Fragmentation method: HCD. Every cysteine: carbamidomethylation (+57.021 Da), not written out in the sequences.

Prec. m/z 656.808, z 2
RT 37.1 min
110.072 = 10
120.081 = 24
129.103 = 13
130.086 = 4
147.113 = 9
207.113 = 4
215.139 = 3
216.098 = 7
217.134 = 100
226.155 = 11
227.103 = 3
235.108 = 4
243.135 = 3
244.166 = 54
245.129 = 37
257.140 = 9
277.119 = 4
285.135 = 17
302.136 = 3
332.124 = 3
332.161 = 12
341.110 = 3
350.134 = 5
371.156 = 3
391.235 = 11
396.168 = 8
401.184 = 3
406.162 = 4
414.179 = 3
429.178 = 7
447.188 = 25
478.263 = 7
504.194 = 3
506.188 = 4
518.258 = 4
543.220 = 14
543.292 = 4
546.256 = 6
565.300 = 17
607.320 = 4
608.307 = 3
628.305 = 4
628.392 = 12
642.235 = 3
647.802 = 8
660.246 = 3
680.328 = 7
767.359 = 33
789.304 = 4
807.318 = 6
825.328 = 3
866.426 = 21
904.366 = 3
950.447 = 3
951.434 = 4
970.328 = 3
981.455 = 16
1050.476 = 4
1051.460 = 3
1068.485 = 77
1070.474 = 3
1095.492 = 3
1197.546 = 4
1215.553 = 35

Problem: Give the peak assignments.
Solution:
y1	147.11
y2	244.17
y3	391.24
y4	478.26
y5	565.30
y6	680.33
y7	767.36
y8	866.43
y9	981.46
y10	1068.49
y11	1215.55
b2	245.13
b3	332.16
b4	447.19
b5	546.26
y1-H2O	129.10
y1-NH3	130.09
y2-H2O	226.16
y10-H2O	1050.48
y10-NH3	1051.46
y11-H2O	1197.55
b4-H2O	429.18
b9-H2O	904.37
a2	217.13
a5	518.26
p-H2O^2	647.80
internal FS-CO	207.11
internal FS	235.11
internal SDV	302.14
internal FSD-H2O	332.12
internal FSD	350.13
imm F	120.08

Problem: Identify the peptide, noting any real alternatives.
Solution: PFSDVSDSSFPK
Est. probability: 0.99
Could also be: none